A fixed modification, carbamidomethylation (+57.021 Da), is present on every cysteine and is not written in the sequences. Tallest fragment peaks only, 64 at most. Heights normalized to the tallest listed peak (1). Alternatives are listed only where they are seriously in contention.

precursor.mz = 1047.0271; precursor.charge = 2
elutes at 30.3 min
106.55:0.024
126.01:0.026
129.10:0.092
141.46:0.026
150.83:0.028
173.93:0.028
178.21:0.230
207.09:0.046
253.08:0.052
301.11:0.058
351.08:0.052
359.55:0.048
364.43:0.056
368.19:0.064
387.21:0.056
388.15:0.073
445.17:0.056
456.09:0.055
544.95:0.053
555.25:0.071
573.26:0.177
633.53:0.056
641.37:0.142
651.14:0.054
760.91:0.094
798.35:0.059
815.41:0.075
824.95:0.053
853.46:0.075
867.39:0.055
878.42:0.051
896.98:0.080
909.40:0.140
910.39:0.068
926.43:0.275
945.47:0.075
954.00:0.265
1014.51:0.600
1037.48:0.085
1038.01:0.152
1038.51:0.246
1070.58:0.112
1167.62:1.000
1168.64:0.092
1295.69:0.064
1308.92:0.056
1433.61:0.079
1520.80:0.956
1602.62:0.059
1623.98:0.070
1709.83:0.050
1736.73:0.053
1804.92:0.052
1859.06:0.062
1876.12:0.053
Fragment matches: b3 at 301.11, b4 at 388.15, b5 at 445.17, b6-H2O at 555.25, b6 at 573.26, y6 at 641.37, y15^2 at 760.91, y16^2 at 824.95, y17^2 at 853.46, y18^2 at 896.98, b9-NH3 at 909.40, b9 at 926.43, y19-NH3^2 at 945.47, y19^2 at 954.00, p-H2O^2 at 1038.01, p-NH3^2 at 1038.51, y11 at 1070.58, y12 at 1167.62, y13 at 1295.69, y15 at 1520.80, b19 at 1804.92
Plausible peptides:
#1 ADNSGKPQQPPGGFAPAAINR | very strong
Molecular formula: C90H141N29O29 | Calculated monoisotopic mass: 2092.0450 Da | Bonds covered: 10 of 20 | Observed mass: 2092.040 Da | Order taken from the database: A1-D2, P7-Q8, P11-A15, P16-I19, N20-R21

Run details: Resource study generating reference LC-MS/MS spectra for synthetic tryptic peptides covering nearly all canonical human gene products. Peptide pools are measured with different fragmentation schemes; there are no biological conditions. Sample conditions: run type: standard. The spectra were recorded with HCD fragmentation. The peptides are synthetic standards.